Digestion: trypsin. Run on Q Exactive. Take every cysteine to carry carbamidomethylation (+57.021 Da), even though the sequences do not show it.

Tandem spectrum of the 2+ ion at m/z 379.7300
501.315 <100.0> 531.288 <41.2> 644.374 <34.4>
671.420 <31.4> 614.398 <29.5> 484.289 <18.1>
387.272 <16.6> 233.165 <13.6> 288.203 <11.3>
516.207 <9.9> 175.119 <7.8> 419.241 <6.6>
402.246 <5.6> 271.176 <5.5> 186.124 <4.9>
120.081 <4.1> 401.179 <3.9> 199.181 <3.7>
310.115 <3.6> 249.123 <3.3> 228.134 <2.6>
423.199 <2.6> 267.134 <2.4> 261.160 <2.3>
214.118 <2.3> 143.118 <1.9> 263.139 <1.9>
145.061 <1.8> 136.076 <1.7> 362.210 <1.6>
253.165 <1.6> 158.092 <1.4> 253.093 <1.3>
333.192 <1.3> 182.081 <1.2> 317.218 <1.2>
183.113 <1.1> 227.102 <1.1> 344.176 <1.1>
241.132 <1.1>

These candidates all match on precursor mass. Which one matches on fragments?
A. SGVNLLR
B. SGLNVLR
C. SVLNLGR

Which one? B, SGLNVLR. Matched b and y ions: 5 for A, 7 for B and 2 for C.

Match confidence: 99%
Annotated peaks: 175.12 = y1, 288.20 = y2, 387.27 = y3, 501.32 = y4, 614.40 = y5, 671.42 = y6, 145.06 = b2, 158.09 = y1-17, 271.18 = y2-17, 484.29 = y4-17, 186.12 = NV-28 internal, 214.12 = NV internal, 228.13 = LN internal